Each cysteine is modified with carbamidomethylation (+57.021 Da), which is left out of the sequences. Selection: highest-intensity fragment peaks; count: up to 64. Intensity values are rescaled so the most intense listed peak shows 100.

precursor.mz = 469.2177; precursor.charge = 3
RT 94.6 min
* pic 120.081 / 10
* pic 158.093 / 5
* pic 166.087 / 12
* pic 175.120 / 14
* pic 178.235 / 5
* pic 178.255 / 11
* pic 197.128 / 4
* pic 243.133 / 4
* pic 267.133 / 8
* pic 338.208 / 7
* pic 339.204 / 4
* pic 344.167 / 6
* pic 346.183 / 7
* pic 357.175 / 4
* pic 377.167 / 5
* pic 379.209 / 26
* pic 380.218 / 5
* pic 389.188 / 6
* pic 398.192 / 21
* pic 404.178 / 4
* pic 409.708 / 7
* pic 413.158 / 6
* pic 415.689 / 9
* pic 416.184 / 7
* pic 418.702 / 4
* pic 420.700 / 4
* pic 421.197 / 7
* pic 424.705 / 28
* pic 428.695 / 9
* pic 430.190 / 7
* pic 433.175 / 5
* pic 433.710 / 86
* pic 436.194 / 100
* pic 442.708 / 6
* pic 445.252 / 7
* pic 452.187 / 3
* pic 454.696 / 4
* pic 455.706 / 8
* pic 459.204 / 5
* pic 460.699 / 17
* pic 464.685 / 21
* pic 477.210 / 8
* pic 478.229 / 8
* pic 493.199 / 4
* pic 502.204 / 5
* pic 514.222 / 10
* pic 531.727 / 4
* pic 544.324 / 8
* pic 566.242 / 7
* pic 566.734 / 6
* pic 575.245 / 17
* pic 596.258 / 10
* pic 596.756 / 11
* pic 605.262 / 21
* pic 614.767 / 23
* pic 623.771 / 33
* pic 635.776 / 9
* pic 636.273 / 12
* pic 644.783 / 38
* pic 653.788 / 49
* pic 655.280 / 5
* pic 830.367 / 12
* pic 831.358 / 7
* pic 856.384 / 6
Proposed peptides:
1. VPFVHFFDGFR, carrying a calcium ion in place of two protons (+37.947 Da) at an undetermined site (strong, 90%)
Fragment ions:
| m/z | ion |
|---|---|
| 120.081 | imm(F) |
| 158.093 | y1-NH3+ |
| 175.120 | y1+ |
| 197.128 | b2+ |
| 379.209 | y3+ |
| 436.194 | y10+++ |
| 514.222 | b8++ |
| 531.727 | y8++ |
| 596.258 | y9-H2O++ |
| 596.756 | y9-H2O++ iso1 |
| 605.262 | y9++ |
| 644.783 | y10-H2O++ |
| 653.788 | y10++ |

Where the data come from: The sample was obtained from Moorella thermoacetica ATCC 39073. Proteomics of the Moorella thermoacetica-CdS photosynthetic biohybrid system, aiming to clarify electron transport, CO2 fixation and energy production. Sample details: strain: ATCC 39073. Digest: trypsin. Measured on Orbitrap Fusion Lumos (HCD).